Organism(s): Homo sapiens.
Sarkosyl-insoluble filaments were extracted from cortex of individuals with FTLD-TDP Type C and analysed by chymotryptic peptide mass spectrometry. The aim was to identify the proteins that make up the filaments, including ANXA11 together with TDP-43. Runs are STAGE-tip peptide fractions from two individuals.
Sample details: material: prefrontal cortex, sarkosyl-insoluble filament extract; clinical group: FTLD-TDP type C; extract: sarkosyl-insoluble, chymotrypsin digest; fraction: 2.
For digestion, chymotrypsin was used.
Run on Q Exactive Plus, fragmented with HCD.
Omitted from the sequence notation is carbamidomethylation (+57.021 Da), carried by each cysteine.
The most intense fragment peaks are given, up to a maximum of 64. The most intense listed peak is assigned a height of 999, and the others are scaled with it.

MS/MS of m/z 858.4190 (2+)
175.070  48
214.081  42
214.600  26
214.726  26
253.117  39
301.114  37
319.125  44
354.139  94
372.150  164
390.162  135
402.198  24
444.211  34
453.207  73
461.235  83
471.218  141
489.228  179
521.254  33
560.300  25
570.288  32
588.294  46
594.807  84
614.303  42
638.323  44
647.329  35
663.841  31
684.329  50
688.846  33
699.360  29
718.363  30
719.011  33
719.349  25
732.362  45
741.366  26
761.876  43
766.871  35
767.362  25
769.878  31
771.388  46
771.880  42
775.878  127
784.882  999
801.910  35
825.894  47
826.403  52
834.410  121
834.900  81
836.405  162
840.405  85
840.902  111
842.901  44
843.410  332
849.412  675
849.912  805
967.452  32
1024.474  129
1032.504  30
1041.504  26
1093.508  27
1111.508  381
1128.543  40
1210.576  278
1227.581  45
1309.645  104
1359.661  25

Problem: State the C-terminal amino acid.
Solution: Phenylalanine, F.

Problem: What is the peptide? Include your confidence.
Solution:
1. SSGSAVVSGGSRRSTSSF [0.99]

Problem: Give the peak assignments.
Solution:
- 175.070: b2
- 214.081: b3-H2O
- 253.117: y2
- 301.114: b4-H2O
- 319.125: b4
- 372.150: b5-H2O
- 390.162: b5
- 461.235: a6
- 471.218: b6-H2O
- 489.228: b6
- 521.254: y10++
- 560.300: a7
- 570.288: b7-H2O
- 588.294: b7
- 594.807: b13++
- 614.303: y12++
- 638.323: b14++
- 663.841: y13++
- 684.329: y6
- 688.846: b15++
- 699.360: y14++
- 766.871: b17-H2O++
- 767.362: b17-NH3++
- 771.388: y16++
- 775.878: b17++
- 849.412: prec-H2O++
- 849.912: prec-NH3++
- 967.452: y9-NH3
- 1024.474: y10-NH3
- 1032.504: b12
- 1041.504: y10
- 1111.508: y11-NH3
- 1128.543: y11
- 1210.576: y12-NH3
- 1309.645: y13-NH3
- 1359.661: b15-NH3

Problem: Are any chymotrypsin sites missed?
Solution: It has none.

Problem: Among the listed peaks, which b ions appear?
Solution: b2, b4, b5, b6, b7, b12, b13, b14, b15 and b17.